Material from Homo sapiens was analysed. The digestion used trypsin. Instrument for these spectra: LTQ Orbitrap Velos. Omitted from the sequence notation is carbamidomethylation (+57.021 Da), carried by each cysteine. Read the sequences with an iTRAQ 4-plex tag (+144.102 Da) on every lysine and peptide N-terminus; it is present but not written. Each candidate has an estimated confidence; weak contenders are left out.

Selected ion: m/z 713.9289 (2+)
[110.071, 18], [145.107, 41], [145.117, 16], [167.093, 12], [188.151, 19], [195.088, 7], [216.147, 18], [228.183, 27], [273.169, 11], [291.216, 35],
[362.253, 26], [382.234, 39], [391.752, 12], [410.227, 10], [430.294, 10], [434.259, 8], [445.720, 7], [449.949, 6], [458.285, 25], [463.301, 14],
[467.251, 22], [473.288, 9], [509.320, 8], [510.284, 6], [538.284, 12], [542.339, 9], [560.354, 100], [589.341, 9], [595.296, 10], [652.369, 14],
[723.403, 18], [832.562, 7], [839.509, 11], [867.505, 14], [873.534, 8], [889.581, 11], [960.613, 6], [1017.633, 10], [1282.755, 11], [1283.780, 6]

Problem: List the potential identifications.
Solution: AGHGAGKPTAK
Probability correct: 0.99
Also possible: none found

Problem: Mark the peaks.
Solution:
* 291.216 = y1
* 362.253 = y2
* 463.301 = y3
* 560.354 = y4
* 832.562 = y5
* 889.581 = y6
* 960.613 = y7
* 1017.633 = y8
* 509.320 = y8²⁺
* 216.147 = b1
* 273.169 = b2
* 410.227 = b3
* 467.251 = b4
* 538.284 = b5
* 867.505 = b7
* 434.259 = b7²⁺
* 542.339 = y4-H2O
* 188.151 = a1
* 382.234 = a3
* 839.509 = a7
* 167.093 = int. GH-CO
* 195.088 = int. GH
* 458.285 = int. GAGK
* 110.071 = immonium H

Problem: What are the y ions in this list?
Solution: y1, y2, y3, y4, y5, y6, y7 and y8.

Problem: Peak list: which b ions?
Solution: b1, b2, b3, b4, b5 and b7.